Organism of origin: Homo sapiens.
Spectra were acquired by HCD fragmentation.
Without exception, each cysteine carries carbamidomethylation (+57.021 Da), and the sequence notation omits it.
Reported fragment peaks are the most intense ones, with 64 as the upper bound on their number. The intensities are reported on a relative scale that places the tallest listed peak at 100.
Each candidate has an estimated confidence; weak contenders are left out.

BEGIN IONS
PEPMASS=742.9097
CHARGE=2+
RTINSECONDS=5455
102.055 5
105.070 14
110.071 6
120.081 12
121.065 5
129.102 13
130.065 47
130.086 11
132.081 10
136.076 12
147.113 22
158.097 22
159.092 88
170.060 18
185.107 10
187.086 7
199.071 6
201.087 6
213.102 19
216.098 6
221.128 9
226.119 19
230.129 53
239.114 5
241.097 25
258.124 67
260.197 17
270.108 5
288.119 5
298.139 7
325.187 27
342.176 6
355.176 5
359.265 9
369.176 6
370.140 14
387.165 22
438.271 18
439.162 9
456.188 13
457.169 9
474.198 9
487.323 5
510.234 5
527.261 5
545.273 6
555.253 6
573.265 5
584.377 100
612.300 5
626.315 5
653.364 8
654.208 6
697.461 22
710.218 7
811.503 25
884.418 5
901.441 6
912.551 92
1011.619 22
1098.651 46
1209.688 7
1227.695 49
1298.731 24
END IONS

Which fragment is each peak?
147.113 [y1] | 260.197 [y2] | 359.265 [y3] | 487.323 [y4] | 584.377 [y5] | 697.461 [y6] | 811.503 [y7] | 912.551 [y8] | 1011.619 [y9] | 1098.651 [y10] | 1227.695 [y11] | 1298.731 [y12] | 258.124 [b2] | 387.165 [b3] | 474.198 [b4] | 573.265 [b5] | 901.441 [b8] | 129.102 [y1-H2O] | 130.086 [y1-NH3] | 1209.688 [y11-H2O] | 456.188 [b4-H2O] | 555.253 [b5-H2O] | 884.418 [b8-NH3] | 230.129 [a2] | 545.273 [a5] | 201.087 [int(AE)] | 216.098 [int(TN)] | 226.119 [int(PQ)] | 270.108 [int(AES-H2O)] | 288.119 [int(AES)] | 325.187 [int(NLP)] | 438.271 [int(LPQV)] | 102.055 [imm(E)] | 159.092 [imm(W)]

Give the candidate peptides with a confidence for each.
- WAESVTNLPQVIK, probability 99%

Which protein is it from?
Complement component C7 (C7, P10643), residues 406 to 418.

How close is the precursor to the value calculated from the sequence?
m/z calculated: 742.9090. Resulting error: +0.9 ppm.